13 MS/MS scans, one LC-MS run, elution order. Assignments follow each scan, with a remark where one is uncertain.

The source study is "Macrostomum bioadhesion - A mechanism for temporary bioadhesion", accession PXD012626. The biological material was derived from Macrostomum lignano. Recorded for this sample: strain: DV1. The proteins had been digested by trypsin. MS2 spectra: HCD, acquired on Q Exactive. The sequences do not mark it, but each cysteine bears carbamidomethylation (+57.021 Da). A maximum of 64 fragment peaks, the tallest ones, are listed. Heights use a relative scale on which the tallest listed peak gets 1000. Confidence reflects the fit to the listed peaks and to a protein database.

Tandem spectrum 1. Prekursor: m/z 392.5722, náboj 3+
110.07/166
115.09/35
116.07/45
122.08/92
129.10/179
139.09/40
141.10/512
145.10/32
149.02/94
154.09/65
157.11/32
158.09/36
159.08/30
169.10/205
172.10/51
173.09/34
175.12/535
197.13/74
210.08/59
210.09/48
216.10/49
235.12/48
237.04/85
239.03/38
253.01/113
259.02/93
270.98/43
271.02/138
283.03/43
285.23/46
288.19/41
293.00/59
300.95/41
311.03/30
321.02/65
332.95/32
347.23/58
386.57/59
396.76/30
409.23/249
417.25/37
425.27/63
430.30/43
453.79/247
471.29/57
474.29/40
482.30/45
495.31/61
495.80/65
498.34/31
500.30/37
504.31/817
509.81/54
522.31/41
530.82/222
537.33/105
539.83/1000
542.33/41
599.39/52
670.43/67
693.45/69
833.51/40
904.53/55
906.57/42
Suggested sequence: no peptide assigned
Precursor neutral mass: 1174.695 Da

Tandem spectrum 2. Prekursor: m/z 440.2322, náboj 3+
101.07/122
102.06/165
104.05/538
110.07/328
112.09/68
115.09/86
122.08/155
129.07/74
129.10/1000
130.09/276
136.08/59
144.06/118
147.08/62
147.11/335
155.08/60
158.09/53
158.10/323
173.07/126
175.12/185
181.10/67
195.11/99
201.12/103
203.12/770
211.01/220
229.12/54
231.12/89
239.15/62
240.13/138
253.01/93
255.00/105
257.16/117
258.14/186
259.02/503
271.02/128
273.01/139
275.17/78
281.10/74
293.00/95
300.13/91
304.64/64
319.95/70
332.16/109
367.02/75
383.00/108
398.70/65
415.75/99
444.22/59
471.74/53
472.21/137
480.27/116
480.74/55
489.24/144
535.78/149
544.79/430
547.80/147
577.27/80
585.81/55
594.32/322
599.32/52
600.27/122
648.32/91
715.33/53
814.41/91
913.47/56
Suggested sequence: MVEEGRDKVQK
P(correct): 0.98
Runners-up: n/a
Cleavages seen: 6 of 10; Precursor neutral mass: 1317.675 Da
Peak annotations:
| m/z | ion |
|---|---|
| 129.10 | y1-H2O |
| 203.12 | a2 |
| 104.05 | immonium M |
| 544.79 | y9^2 |
| 147.11 | y1 |
| 594.32 | y10^2 |
| 130.09 | y1-NH3 |
| 258.14 | y2-NH3 |
| 102.06 | immonium E |
| 535.78 | y9-H2O^2 |
| 472.21 | internal-EEGR |
| 101.07 | immonium Q |
| 257.16 | y2-H2O |
| 480.27 | y8^2 |
| 332.16 | a3 |
| 415.75 | y7^2 |
| 231.12 | b2 |
| 275.17 | y2 |
| 112.09 | immonium R-NH3 |
| 585.81 | y10-NH3^2 |

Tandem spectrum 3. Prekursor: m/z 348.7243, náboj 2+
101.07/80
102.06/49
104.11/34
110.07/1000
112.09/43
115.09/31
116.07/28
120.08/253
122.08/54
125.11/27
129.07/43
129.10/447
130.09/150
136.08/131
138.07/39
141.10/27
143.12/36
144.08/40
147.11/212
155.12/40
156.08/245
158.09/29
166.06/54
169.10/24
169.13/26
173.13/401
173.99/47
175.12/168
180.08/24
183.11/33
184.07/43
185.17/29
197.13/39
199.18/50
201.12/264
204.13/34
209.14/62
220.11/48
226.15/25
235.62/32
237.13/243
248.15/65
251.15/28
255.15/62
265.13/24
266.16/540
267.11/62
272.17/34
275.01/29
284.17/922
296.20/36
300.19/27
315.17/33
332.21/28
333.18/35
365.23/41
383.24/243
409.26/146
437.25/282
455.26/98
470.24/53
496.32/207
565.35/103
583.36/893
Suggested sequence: unassigned
Precursor neutral mass: 695.434 Da

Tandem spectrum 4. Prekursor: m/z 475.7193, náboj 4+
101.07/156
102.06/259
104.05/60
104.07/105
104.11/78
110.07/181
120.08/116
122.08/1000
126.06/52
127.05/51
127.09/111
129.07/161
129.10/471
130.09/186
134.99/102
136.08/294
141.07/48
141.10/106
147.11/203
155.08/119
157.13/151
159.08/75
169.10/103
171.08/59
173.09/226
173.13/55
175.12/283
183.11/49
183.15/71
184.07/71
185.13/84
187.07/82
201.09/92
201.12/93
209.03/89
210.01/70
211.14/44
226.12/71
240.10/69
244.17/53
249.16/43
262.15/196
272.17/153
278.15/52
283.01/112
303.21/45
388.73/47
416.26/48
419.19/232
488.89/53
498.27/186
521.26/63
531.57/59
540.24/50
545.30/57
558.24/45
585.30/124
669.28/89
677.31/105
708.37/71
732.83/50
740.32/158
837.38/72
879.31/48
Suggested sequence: none found
Precursor neutral mass: 1898.848 Da

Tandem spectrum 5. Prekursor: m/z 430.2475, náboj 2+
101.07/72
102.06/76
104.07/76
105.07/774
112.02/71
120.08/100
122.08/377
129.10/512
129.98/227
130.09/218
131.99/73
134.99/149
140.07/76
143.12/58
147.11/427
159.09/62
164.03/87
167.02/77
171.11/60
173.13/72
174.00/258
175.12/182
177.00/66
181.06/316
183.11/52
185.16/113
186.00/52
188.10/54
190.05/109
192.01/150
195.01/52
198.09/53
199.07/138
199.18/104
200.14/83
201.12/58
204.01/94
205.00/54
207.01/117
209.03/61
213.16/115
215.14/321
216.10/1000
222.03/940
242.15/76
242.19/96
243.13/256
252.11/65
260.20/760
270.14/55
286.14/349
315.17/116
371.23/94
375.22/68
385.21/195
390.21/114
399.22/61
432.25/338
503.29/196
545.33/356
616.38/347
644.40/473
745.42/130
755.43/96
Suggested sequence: SQVLGDLK
P(correct): 0.98
Runners-up: n/a
Cleavages seen: 6 of 7; Precursor neutral mass: 858.480 Da
Peak annotations:
| m/z | ion |
|---|---|
| 216.10 | b2 |
| 260.20 | y2 |
| 129.10 | y1-H2O |
| 644.40 | y6 |
| 147.11 | y1 |
| 545.33 | y5 |
| 286.14 | internal-LGD |
| 432.25 | y4 |
| 130.09 | y1-NH3 |
| 385.21 | internal-VLGD |
| 199.07 | b2-NH3 |
| 315.17 | b3 |
| 755.43 | y7-NH3 |
| 242.19 | y2-H2O |
| 101.07 | immonium Q |
| 375.22 | y3 |
| 399.22 | internal-LGDL |
| 188.10 | a2 |
| 198.09 | b2-H2O |

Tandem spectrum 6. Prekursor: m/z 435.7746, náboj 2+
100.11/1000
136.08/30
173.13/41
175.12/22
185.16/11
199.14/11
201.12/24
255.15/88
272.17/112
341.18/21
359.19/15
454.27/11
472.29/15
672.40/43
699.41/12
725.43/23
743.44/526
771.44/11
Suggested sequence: ALTLSLPR
P(correct): 0.75
Runners-up: something unlisted (0.25)
Precursor neutral mass: 869.535 Da
Peak annotations:
| m/z | ion |
|---|---|
| 272.17 | y2 |
| 255.15 | y2-NH3 |
| 175.12 | y1 |
| 472.29 | y4 |

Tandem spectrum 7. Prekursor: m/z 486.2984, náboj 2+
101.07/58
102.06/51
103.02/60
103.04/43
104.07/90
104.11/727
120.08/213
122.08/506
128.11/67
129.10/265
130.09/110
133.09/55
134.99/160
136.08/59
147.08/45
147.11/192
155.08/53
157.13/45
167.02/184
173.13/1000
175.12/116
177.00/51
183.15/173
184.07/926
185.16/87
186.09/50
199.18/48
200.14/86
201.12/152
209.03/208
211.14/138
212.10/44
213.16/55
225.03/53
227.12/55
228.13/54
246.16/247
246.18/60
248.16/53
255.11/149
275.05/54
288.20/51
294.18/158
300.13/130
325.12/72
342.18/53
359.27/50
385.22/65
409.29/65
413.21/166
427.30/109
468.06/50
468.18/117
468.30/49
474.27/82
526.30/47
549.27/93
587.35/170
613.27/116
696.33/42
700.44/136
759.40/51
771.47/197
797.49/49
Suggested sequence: SIANNLIVK
P(correct): 0.80
Runners-up: something unlisted (0.20)
Precursor neutral mass: 970.582 Da
Peak annotations:
| m/z | ion |
|---|---|
| 173.13 | a2 |
| 129.10 | y1-H2O |
| 771.47 | y7 |
| 147.11 | y1 |
| 413.21 | internal-IANN |
| 201.12 | b2 |
| 700.44 | y6 |
| 300.13 | internal-ANN |
| 130.09 | y1-NH3 |
| 246.18 | y2 |
| 342.18 | internal-NNL |
| 359.27 | y3 |

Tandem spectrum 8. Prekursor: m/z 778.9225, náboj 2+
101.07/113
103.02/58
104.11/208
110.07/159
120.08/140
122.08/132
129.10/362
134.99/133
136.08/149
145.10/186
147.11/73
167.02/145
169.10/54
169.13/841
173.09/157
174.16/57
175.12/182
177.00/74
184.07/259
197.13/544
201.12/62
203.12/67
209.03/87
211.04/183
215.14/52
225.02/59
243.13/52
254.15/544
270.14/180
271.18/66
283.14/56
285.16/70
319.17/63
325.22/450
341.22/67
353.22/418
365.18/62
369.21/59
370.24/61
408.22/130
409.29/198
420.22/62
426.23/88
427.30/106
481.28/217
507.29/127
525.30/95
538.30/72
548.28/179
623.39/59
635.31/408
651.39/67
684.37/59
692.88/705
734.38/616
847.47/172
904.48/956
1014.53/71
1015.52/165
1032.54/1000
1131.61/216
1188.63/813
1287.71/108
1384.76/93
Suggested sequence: unassigned
Precursor neutral mass: 1555.830 Da

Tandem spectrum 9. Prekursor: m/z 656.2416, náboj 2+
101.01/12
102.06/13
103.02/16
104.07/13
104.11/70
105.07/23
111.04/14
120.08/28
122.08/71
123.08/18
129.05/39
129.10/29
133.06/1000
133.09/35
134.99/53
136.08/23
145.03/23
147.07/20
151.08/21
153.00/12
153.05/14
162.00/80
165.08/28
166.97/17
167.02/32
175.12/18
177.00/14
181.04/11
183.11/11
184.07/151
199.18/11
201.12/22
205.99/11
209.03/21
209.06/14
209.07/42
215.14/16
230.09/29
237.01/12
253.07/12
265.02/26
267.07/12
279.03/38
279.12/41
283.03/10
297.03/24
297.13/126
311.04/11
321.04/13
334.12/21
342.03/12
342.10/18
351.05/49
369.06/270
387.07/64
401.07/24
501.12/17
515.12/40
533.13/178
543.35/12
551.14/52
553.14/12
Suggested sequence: no peptide assigned
Precursor neutral mass: 1310.469 Da

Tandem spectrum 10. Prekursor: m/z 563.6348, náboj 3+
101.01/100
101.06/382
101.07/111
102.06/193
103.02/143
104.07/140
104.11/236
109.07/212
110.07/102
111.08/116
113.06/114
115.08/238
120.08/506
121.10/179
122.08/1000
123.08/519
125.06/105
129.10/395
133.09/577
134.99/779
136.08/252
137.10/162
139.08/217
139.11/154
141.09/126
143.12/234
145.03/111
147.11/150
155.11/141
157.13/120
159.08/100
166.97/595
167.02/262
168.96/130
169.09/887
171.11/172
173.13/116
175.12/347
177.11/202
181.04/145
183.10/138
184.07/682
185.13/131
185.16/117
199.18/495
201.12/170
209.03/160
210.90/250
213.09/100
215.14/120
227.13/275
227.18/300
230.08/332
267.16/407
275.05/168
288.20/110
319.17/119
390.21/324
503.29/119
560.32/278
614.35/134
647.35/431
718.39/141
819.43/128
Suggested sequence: unassigned
Precursor neutral mass: 1687.883 Da
Seems to contain ions of: LLEDVAVETASGLASGR [z=3] - y1 175.12, b2 227.18, y3 319.17, y4 390.21, y5 503.29, y6 560.32, y7 647.35, y8 718.39, y9 819.43

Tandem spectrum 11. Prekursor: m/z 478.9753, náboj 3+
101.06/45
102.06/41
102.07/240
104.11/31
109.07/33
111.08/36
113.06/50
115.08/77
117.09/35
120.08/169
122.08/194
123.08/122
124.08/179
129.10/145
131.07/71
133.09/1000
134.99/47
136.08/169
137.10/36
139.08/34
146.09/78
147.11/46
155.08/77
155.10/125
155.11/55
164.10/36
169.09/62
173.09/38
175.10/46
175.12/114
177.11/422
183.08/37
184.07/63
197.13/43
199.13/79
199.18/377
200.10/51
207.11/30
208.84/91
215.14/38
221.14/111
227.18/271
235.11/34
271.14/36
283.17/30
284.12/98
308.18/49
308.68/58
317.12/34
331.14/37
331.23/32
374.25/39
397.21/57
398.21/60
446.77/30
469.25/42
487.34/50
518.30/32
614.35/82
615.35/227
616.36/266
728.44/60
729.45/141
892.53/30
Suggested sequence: no peptide assigned
Precursor neutral mass: 1433.904 Da

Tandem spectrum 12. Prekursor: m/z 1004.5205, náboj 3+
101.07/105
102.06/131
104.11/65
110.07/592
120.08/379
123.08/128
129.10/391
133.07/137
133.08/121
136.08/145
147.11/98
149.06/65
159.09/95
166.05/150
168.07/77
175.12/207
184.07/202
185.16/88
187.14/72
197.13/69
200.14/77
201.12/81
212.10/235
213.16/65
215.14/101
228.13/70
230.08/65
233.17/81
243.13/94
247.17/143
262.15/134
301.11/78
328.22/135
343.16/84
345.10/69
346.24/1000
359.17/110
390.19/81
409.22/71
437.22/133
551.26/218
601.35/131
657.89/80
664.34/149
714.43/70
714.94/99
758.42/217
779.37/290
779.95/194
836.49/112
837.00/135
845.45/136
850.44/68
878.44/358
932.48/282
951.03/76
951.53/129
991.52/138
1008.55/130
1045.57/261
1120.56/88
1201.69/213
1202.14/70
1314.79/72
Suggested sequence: no reliable match
Precursor neutral mass: 3010.540 Da

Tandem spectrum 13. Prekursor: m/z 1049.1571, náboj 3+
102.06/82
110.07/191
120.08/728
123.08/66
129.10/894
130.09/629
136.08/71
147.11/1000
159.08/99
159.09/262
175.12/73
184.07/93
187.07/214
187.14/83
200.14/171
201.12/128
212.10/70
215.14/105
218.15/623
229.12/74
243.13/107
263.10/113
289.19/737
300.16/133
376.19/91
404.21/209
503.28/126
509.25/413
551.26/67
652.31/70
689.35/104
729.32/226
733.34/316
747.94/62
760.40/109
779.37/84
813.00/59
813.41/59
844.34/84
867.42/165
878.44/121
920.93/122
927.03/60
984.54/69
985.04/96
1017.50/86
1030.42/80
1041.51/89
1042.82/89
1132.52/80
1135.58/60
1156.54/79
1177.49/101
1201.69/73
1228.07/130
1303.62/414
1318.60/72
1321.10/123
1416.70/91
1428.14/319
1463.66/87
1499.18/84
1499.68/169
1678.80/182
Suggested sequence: none found
Precursor neutral mass: 3144.449 Da